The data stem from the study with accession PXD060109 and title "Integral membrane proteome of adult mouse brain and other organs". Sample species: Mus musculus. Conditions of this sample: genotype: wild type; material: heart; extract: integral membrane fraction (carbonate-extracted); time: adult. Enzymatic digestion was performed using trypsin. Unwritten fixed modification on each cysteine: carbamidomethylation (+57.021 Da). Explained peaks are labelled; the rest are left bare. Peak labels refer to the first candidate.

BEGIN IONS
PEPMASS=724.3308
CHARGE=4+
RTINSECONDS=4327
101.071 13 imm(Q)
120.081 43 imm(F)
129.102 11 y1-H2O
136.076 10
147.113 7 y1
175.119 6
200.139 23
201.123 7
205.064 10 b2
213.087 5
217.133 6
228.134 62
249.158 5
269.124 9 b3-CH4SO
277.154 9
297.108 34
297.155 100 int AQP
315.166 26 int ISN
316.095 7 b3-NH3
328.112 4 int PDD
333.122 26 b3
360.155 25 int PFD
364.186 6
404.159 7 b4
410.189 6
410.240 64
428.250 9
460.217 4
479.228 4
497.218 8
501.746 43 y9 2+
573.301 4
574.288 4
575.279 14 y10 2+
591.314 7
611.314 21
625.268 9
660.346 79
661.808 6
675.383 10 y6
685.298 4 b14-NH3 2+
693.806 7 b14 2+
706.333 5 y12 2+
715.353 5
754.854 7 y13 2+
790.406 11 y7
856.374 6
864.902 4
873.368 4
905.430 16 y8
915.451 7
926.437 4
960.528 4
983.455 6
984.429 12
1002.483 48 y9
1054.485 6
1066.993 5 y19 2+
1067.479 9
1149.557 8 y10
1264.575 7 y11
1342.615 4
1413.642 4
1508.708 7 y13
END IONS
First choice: M[Oxidation]GQAGSTISNSHAQPFDFPDDSQNAKK
Reliability: firm
Modifications: oxidation on M1 | Formula: C121H184N36O45S | Calculated monoisotopic mass: 2893.2937 Da | Share of listed intensity explained: 51% | Cleavages seen: 13 of 26 | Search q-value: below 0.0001 | From protein: Gap junction alpha-1 protein (Gja1, P23242) | Species: Mus musculus | Neutral mass: 2893.294 Da